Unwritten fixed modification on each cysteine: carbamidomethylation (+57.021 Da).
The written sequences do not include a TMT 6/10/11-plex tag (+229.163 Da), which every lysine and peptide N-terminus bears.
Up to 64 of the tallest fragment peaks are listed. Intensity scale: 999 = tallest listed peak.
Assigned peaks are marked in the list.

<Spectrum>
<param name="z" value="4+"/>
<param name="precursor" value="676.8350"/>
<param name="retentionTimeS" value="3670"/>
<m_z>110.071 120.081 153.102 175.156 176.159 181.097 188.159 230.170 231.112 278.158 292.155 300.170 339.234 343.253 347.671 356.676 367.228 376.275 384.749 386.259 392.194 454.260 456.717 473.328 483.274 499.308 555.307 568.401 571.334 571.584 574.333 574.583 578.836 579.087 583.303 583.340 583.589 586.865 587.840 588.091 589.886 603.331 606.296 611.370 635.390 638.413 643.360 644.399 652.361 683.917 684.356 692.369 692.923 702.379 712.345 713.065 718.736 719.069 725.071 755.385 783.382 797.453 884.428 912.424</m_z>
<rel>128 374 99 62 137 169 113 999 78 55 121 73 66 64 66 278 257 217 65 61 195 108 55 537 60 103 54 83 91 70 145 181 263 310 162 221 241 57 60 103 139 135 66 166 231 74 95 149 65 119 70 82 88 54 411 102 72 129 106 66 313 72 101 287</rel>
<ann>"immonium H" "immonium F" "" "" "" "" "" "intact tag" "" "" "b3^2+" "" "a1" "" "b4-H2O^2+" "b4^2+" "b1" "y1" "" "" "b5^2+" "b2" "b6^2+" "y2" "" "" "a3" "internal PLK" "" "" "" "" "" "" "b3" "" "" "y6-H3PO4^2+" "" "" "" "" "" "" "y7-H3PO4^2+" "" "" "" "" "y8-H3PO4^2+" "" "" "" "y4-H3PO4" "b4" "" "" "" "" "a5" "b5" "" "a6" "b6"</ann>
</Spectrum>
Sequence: HSEEAEFT(ph)PPLKCS(ph)PK
Confidence: 99%
Modified residues: phosphorylation on T8 and phosphorylation on S14 | Mass error: +4.4 ppm | Explained intensity: 55% | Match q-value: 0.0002 | Source protein: DNA-directed RNA polymerase I subunit RPA43 (POLR1F, Q3B726) | Residues: 315-330 | Observed mass: 2703.311 Da | Order taken from the database: F7-S14

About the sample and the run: Origin (species): Homo sapiens. Phosphoproteomics of three human biliary tract cancer cell lines treated briefly with the LAT1 inhibitor JPH203 versus untreated controls. Cells were treated for 15 or 30 minutes to find immediate phosphorylation signaling changes. Conditions of this sample: material: biliary tract cancer cells; strain: KKU-213; time: 30 min; extract: Fe(III)-IMAC phosphopeptide enrichment. Digestion enzyme: trypsin. Acquired on Q Exactive.